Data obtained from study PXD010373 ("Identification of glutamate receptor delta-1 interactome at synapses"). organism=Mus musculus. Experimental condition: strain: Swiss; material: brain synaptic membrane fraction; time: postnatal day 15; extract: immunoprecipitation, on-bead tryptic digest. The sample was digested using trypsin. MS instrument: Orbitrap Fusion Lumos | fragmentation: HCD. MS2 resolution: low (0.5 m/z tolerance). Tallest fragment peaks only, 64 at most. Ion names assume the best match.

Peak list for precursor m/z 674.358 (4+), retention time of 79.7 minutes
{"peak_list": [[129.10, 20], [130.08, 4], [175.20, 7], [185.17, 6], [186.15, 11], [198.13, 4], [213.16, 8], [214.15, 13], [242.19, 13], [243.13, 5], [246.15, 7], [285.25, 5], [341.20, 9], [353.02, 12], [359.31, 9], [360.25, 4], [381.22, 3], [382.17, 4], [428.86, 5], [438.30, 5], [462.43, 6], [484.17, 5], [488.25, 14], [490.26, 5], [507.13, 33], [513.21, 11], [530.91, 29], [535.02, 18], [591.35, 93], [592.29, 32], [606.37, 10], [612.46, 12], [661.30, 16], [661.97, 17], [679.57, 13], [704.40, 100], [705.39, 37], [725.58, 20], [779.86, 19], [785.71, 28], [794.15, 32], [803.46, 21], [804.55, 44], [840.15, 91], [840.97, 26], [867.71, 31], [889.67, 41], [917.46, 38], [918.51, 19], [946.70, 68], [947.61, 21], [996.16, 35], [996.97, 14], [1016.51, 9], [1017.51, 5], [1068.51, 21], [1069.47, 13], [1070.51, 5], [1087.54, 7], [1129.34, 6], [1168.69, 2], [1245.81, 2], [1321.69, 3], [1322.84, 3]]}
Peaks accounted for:
175.20 → y1 +R
246.15 → y2 +A
359.31 → y3 +L
488.25 → y4 +E
591.35 → y5 +C
704.40 → y6 +I
353.02 → y6^2
803.46 → y7 +V
917.46 → y8 +N
1016.51 → y9 +V
1087.54 → y10 +A
1245.81 → y12 +SA
242.19 → b2 +LK
186.15 → b3^2 +E
612.46 → b5 +KL
428.86 → b7^2 +ED
1068.51 → b9 +PD
535.02 → b9^2
1321.69 → b12 +PGV
661.30 → b12^2
725.58 → b13^2 +Q
513.21 → b14^3 +S
804.55 → b15^2 +A
840.15 → b16^2 +A
889.67 → b17^2 +V
946.70 → b18^2 +N
996.16 → b19^2 +V
1168.69 → b22^2 +ICE
341.20 → y3-H2O
214.15 → a2
592.29 → y5 13C
705.39 → y6 13C
918.51 → y8 13C
1017.51 → y9 13C
1069.47 → b9 13C
1322.84 → b12 13C
Top candidate: LKEKLEDPDPGVQSAAVNVICELAR
Match probability: 99%
Mods: none | Theoretical neutral mass: 2693.4058 Da | Bond coverage: 18 of 24 | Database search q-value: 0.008 | Observed mass: 2693.403 Da